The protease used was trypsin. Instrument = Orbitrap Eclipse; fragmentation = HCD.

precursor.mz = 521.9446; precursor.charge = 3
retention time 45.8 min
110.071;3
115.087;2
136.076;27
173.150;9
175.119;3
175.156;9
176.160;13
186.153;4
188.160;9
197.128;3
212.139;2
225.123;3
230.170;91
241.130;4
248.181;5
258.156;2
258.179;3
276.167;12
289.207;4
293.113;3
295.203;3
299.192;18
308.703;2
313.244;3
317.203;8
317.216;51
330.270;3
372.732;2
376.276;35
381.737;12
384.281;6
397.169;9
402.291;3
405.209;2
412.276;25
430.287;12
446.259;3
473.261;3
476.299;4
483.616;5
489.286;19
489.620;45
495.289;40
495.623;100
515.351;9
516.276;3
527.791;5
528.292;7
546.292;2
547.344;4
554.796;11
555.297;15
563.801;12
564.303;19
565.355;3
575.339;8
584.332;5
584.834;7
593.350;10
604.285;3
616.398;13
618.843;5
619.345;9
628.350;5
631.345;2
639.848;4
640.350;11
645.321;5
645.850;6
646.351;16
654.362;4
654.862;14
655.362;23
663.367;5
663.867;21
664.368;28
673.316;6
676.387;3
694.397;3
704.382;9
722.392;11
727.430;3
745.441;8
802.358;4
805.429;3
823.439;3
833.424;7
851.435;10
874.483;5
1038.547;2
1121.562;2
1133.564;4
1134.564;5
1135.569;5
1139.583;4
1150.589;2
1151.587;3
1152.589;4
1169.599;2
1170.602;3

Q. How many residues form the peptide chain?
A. 8 residues.

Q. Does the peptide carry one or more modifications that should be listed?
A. Yes, record a TMT 6/10/11-plex tag on the N-terminus, phosphorylation on S1 and a TMT 6/10/11-plex tag on K8.

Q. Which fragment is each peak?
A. 376.276 y1 +K(tmt), 317.216 y3²⁺ +TR, 381.737 y4²⁺ +E, 446.259 y5²⁺ +E, 527.791 y6²⁺ +Y, 584.332 y7²⁺ +L, 397.169 b1 +(tmt)-S(ph), 673.316 b3 +LY, 802.358 b4 +E, 515.351 y2-NH3, 258.179 y2-NH3²⁺, 616.398 y3-NH3, 308.703 y3-NH3²⁺, 745.441 y4-NH3, 372.732 y4-H2O²⁺, 874.483 y5-NH3, 412.276 b2-H3PO4, 575.339 b3-H3PO4, 704.382 b4-H3PO4, 833.424 b5-H3PO4, 645.321 a3, 489.286 parent-H3PO4³⁺, 136.076 Y immonium, 230.170 cleaved tag, 528.292 y6²⁺ iso1, 584.834 y7²⁺ iso1

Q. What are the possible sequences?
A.
* (tmt)-S(ph)LYEETRK(tmt): 0.99

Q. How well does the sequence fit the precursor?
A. m/z (calc) = 521.9443; error = +0.5 ppm.

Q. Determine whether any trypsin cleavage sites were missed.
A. 1 (after R7).

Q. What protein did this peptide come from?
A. START domain-containing protein (PF3D7_0911100, Q8I341), residues 499 to 506.